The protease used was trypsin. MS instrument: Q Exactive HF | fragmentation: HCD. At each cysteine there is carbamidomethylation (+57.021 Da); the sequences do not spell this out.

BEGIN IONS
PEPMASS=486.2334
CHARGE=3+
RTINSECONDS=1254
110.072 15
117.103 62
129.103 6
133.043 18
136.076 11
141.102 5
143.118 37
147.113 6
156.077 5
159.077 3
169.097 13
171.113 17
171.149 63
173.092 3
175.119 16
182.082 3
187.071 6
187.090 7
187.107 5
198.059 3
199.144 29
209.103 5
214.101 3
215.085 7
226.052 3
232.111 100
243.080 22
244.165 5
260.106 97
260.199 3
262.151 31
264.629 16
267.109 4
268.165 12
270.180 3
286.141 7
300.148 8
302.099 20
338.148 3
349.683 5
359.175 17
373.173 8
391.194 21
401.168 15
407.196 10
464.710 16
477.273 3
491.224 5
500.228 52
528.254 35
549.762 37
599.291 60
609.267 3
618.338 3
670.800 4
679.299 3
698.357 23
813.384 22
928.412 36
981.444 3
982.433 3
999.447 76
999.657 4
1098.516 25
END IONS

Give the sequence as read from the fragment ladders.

Taking the precursor at m/z 486.2334 with its charge of 3+, we get a neutral mass of 1455.678 Da.

y series | from C-terminus | start H2O + H+ (19.018):
y1 175.119: +156.101 = R
y2 262.151: +87.032 = S
y3 391.194: +129.043 = E
y4 528.254: +137.060 = H
y5 599.291: +71.037 = A
y6 698.357: +99.066 = V
y7 813.384: +115.027 = D
y8 928.412: +115.028 = D
y9 999.447: +71.035 = A
y10 1098.516: +99.069 = V
Final y -> MH+: 358.17 = residues left unassigned

b ladder, read from the N-terminal end, beginning with a proton (1.007):
b2 260.106: +259.099 = tentatively C(+57.02) + V, or M + Q, order unknown
b3 359.175: +99.069 = V

So far the sequence reads <gap 259.099>VVADDVAHESR, with masses in place of the unread parts.

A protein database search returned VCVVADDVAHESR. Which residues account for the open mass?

- VC(+57.02): calculated 259.099, observed 259.099
Its calculated mass is 1455.678 Da, and the precursor gives 1455.678.

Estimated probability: 0.99
Fragment annotation: 232.11 = a2 | 260.11 = b2 | 999.45 = y9 | 171.15 = int VV-CO | 599.29 = y5 | 500.23 = y9^2 | 549.76 = y10^2 | 143.12 = int VA-CO | 928.41 = y8 | 528.25 = y4 | 262.15 = y2 | 199.14 = int VV | 1098.52 = y10 | 698.36 = y6 | 813.38 = y7 | 391.19 = y3 | 302.10 = int ADD | 133.04 = immonium C(cam) | 171.11 = int VA | 359.18 = b3 | 264.63 = y4^2 | 464.71 = y8^2 | 175.12 = y1 | 110.07 = immonium H | 401.17 = int VADD | 407.20 = y7^2 | 300.15 = y5^2 | 286.14 = int VAD | 187.07 = int AD | 349.68 = y6^2 | 209.10 = int AH | 491.22 = y9-H2O^2 | 670.80 = y12-NH3^2 | 267.11 = int HE | 981.44 = y9-H2O | 270.18 = int VVA | 159.08 = int AD-CO | 338.15 = int AHE